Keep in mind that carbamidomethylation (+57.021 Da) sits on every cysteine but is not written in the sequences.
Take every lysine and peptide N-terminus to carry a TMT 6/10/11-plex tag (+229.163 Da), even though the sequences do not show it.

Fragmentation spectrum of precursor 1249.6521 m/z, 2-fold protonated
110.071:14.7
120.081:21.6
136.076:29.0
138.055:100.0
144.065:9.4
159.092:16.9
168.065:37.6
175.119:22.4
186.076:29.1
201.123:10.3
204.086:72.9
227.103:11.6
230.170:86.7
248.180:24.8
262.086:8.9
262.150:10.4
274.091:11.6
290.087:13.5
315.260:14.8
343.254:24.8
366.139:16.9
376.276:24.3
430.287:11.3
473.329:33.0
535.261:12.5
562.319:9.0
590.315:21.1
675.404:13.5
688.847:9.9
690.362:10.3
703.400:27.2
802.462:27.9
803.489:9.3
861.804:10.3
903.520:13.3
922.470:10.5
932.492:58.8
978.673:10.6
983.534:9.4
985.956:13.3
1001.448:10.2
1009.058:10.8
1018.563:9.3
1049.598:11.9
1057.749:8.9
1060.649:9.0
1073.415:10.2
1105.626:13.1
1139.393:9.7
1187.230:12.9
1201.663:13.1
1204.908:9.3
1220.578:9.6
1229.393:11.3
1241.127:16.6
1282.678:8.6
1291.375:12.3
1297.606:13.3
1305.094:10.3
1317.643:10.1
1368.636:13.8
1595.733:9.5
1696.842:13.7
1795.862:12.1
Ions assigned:
y1	175.12
y2	262.15
y4	535.26
y8	932.49
y11	1297.61
y12	1368.64
y15	1696.84
y16	1795.86
b1	343.25
b2	430.29
b3	590.32
b4	703.40
b5	802.46
b6	903.52
b9	1201.66
a1	315.26
a3	562.32
a4	675.40
parent-NH3++	1241.13
Imm-Y	136.08
Imm-W	159.09
intact tag	230.17
Best match: LSCLVTNLASYDGLNISWSR
Confidence in the match: very strong
Modified residues: only the fixed ones
Monoisotopic mass: 2497.2838 Da
Error: +2.3 ppm
Bond coverage: 12 of 19

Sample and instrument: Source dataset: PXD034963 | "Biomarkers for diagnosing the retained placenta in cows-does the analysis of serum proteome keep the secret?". The analysed material came from Bos taurus. Recorded for this sample: material: serum; time: 12-24 h after calving; mixed groups: retained placenta and physiologic puerperium samples plus pooled internal standard. Proteins were digested with trypsin. MS instrument: Q Exactive.